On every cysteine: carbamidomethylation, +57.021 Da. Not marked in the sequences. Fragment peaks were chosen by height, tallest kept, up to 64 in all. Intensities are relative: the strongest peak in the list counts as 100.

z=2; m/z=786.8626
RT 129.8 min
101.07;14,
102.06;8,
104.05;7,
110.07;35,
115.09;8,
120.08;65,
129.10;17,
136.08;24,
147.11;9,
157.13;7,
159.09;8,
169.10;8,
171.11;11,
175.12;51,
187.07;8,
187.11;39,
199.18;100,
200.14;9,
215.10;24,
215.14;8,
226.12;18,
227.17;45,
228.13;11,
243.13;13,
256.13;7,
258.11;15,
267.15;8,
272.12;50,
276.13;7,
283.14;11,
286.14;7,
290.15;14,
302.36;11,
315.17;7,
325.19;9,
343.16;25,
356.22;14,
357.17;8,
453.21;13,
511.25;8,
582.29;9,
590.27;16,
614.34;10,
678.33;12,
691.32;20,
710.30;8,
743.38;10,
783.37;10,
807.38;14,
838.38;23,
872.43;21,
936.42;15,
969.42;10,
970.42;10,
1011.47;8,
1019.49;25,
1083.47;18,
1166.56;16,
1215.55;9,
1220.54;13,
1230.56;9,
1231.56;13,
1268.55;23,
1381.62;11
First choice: DVGAFFEEGM(+15.99)WLR
Match confidence: 99%
PTMs: oxidation on M10
Elemental formula: C72H101N17O21S
Monoisotopic mass: 1571.7079 Da
Error: +1.8 ppm
Explained intensity: 43%
Cleavages seen: 8 of 12
Order not fixed by the main ion series: D1-V2, G9-L12
Annotation: 175.12: y1, 678.33: y5, 807.38: y6, 936.42: y7, 1083.47: y8, 1230.56: y9, 215.10: b2, 272.12: b3, 343.16: b4, 614.34: y5-CH4SO, 743.38: y6-CH4SO, 872.43: y7-CH4SO, 1019.49: y8-CH4SO, 1166.56: y9-CH4SO, 187.11: a2, 315.17: a4, 228.13: int VGA, 276.13: int GAF, 102.06: imm. E, 104.05: imm. M, 120.08: imm. F, 159.09: imm. W, 1231.56: y9 isotope

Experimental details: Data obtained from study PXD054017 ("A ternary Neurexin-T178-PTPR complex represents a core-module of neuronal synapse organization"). Organisms in this study: Mus musculus and Rattus norvegicus. Conditions of this sample: material: brain membrane fraction; treatment: none (input membranes); method: Q Exactive HF-X, HCD top25. Proteins were proteolysed with trypsin. MS/MS fragmentation: HCD.